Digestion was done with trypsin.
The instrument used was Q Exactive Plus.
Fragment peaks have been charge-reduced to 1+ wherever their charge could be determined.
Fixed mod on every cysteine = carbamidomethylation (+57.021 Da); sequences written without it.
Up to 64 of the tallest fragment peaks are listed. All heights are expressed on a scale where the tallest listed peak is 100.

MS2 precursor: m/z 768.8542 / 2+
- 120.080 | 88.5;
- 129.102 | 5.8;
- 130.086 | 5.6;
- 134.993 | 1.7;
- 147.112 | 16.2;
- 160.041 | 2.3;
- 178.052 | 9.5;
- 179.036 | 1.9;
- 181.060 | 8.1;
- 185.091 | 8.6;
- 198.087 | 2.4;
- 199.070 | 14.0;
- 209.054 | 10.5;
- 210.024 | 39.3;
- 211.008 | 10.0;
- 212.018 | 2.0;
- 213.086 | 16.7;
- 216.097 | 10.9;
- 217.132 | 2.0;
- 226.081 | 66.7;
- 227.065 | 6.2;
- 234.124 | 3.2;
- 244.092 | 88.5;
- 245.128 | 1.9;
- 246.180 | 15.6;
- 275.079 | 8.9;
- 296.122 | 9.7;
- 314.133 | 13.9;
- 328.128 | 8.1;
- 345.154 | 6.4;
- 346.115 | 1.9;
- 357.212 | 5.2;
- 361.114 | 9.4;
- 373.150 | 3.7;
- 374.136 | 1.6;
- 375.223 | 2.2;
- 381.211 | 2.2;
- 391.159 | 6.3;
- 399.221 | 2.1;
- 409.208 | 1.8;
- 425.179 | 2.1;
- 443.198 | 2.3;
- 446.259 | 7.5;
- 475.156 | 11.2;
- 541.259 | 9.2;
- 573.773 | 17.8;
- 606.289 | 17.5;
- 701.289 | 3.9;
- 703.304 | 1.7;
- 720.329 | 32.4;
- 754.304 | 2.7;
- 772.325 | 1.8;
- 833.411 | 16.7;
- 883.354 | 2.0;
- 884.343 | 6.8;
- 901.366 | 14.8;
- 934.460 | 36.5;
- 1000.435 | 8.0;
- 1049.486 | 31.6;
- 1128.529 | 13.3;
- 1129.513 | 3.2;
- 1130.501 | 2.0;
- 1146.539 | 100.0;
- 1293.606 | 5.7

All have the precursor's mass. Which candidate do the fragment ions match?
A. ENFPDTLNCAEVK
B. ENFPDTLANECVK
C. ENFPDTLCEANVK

Selected: A, ENFPDTLNCAEVK.

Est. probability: 99%
Annotated peaks: y1 147.112, y2 246.180, y3 375.223, y4 446.259, y5 606.289, y6 720.329, y7 833.411, y8 934.460, y9 1049.486, y10 1146.539, y10++ 573.773, y11 1293.606, b2 244.092, b3 391.159, y1-H2O 129.102, y1-NH3 130.086, y3-H2O 357.212, y6-NH3 703.304, y10-H2O 1128.529, y10-NH3 1129.513, b2-H2O 226.081, b2-NH3 227.065, b3-H2O 373.150, b3-NH3 374.136, a2 216.097, internal-PD-CO 185.091, internal-PD 213.086, internal-FP-CO 217.132, internal-FP 245.128, internal-NC 275.079, internal-PDT-H2O 296.122, internal-PDT 314.133, internal-NCA 346.115, internal-CAE 361.114, internal-NCAE 475.156, internal-PDTLN 541.259, internal-PDTLNC 701.289, imm F 120.080